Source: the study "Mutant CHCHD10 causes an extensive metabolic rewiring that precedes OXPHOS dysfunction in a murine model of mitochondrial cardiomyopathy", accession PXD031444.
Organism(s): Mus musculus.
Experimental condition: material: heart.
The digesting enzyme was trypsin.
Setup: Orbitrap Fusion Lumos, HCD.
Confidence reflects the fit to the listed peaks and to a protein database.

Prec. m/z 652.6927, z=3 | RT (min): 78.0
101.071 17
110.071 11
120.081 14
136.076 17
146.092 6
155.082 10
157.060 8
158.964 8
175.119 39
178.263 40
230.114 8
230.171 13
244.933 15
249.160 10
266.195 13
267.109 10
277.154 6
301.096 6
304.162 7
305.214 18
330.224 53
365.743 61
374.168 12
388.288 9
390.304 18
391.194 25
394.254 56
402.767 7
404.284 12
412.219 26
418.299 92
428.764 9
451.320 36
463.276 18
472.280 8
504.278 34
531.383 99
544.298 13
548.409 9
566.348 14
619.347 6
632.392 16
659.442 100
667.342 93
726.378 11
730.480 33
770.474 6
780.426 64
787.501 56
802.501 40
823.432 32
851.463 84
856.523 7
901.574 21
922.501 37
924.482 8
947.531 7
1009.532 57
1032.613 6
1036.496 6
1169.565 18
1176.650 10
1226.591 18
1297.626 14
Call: [TMTpro]-IIQAGC[Carbamidomethyl]SAAIYLSER (very strong, 99%)
Precursor mass error: +4.7 ppm; Intensity explained: 61%; Backbone bonds with an ion: 14 of 14; Organism: Mus musculus; Precursor neutral mass: 1955.056 Da
Annotation: 175.119 -> y1; 304.162 -> y2; 391.194 -> y3; 504.278 -> y4; 667.342 -> y5; 780.426 -> y6; 851.463 -> y7; 922.501 -> y8; 1009.532 -> y9; 1169.565 -> y10; 1226.591 -> y11; 1297.626 -> y12; 418.299 -> b1; 531.383 -> b2; 659.442 -> b3; 730.480 -> b4; 787.501 -> b5; 947.531 -> b6; 374.168 -> y3-NH3; 770.474 -> b5-NH3; 390.304 -> a1; 230.114 -> internal-SAA; 249.160 -> internal-IY-CO; 277.154 -> internal-IY; 101.071 -> immonium Q; 136.076 -> immonium Y; 305.214 -> whole tag